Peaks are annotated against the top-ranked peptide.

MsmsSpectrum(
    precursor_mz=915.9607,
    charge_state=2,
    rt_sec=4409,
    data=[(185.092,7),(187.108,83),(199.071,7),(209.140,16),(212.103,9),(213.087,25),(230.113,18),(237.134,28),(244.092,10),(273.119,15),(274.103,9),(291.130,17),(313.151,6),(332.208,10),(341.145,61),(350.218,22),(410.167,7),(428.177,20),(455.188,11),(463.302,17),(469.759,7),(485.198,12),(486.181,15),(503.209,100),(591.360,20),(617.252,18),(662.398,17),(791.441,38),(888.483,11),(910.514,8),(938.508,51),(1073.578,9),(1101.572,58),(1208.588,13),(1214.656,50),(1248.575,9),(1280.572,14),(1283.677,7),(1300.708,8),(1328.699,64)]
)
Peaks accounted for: 291.130 y3 +QSG; 503.209 y5 +PD; 617.252 y6 +N; 237.134 b2 +HV; 350.218 b3 +I; 463.302 b4 +I; 591.360 b5 +Q; 662.398 b6 +A; 791.441 b7 +E; 938.508 b8 +F; 469.759 b8++; 1101.572 b9 +Y; 1214.656 b10 +L; 1328.699 b11 +N; 273.119 y3-H2O; 274.103 y3-NH3; 485.198 y5-H2O; 486.181 y5-NH3; 332.208 b3-H2O; 209.140 a2; 910.514 a8; 1073.578 a9; 1300.708 a11; 185.092 PD-CO internal; 212.103 NP internal; 213.087 PD internal; 244.092 DQ internal; 341.145 PDQ internal; 428.177 PDQS internal; 455.188 NPDQ internal
Proposed sequence: HVIIQAEFYLNPDQSG, strong
Error: +6.6 ppm; Share of listed intensity explained: 81%; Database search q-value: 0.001; Protein match: HLA class II histocompatibility antigen, DR alpha chain (HLA-DRA, P01903); Species: Homo sapiens; Precursor neutral mass: 1829.907 Da

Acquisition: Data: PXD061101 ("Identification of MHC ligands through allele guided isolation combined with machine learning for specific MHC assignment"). Origin (species): Homo sapiens. Sample conditions: strain: LP-1; material: cell line MHC class I immunopeptides; extract: 35% acetonitrile C18 elution. The analysis was done without digesting the sample with a protease. Recorded with HCD fragmentation (instrument: Q Exactive).